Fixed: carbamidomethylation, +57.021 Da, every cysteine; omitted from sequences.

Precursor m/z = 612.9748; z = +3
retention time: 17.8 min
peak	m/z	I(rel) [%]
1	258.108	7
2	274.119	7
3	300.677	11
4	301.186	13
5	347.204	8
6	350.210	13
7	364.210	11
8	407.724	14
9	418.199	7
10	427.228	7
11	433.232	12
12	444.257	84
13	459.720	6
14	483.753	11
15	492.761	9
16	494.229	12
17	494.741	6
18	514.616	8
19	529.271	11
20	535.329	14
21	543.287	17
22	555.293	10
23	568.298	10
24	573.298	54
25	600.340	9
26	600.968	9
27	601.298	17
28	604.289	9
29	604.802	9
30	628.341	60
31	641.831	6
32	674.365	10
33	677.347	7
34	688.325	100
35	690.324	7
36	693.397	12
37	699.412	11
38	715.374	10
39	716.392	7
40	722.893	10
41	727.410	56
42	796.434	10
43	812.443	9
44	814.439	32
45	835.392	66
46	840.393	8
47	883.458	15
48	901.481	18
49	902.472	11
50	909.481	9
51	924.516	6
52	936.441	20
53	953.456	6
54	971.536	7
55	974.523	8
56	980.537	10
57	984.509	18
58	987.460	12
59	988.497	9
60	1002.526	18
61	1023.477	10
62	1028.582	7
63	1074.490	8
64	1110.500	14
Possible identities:
- SVRGEVVSSTFDEPATR (very high)
Chemical formula: C77H125N23O29
Calculated monoisotopic mass: 1835.9014 Da
From protein: Transcription termination factor Rho (rho, Q1D0P8)
Residues: 224-240
Organism: Myxococcus xanthus
Measured neutral mass: 1835.903 Da
Order taken from the database: S1-E5, A15-R17
Fragment annotation:
mz,ion
347.204,y3+ +ATR
444.257,y4+ +P
573.298,y5+ +E
688.325,y6+ +D
835.392,y7+ +F
418.199,y7++
936.441,y8+ +T
1023.477,y9+ +S
1110.500,y10+ +S
529.271,b5+
628.341,b6+ +V
727.410,b7+ +V
364.210,b7++
814.439,b8+ +S
407.724,b8++
901.481,b9+ +S
1002.526,b10+ +T
427.228,y4-NH3+
555.293,y5-H2O+
459.720,y8-H2O++
796.434,b8-H2O+
883.458,b9-H2O+
984.509,b10-H2O+
492.761,b10-H2O++
699.412,a7+
974.523,a10+

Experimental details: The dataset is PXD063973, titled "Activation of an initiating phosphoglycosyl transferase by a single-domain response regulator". Sample from Myxococcus xanthus DK 1622. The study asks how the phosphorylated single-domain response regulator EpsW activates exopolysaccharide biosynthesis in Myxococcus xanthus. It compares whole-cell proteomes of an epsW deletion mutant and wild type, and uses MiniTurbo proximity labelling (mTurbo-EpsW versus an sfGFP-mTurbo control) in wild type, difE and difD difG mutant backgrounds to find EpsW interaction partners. Recorded for this sample: strain: DK1622 background; material: cells. The peptides result from digestion with trypsin. Measured on Orbitrap Exploris 480 (HCD).